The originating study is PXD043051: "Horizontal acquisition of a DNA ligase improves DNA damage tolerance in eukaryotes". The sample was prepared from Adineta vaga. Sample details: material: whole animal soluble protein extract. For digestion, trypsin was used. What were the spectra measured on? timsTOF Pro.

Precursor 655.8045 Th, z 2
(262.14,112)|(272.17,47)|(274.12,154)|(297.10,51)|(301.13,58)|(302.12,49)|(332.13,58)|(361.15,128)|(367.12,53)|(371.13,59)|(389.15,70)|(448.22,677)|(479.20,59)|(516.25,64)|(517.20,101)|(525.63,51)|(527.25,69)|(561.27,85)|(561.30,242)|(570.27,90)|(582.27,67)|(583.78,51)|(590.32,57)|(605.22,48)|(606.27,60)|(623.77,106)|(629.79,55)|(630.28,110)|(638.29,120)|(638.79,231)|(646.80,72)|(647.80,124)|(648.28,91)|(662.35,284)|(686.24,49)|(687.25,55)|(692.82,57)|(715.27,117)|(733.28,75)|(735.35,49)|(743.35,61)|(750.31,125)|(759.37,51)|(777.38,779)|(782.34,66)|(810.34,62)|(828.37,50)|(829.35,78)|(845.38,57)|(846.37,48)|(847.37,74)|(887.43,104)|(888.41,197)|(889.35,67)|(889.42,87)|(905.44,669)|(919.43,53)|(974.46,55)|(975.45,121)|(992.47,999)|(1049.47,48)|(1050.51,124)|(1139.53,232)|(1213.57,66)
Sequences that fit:
* GNFSQDTLWDK (99%)
Modifications: none
Molecular formula: C58H83N15O20
Precursor error: +0.4 ppm
Explained intensity: 65%
Residues whose order the peaks leave open: G1-N2, D10-K11
Peak identities: 262.14 [y2]; 448.22 [y3]; 561.30 [y4]; 662.35 [y5]; 777.38 [y6]; 905.44 [y7]; 992.47 [y8]; 1139.53 [y9]; 570.27 [y9++]; 750.31 [b7]; 1049.47 [b9]; 759.37 [y6-H2O]; 887.43 [y7-H2O]; 888.41 [y7-NH3]; 974.46 [y8-H2O]; 975.45 [y8-NH3]; 561.27 [y9-H2O++]; 301.13 [b3-H2O]; 302.12 [b3-NH3]; 389.15 [b4-NH3]; 517.20 [b5-NH3]; 733.28 [b7-NH3]; 845.38 [b8-H2O]; 846.37 [b8-NH3]; 646.80 [precursor-H2O++]; 516.25 [DTLW internal]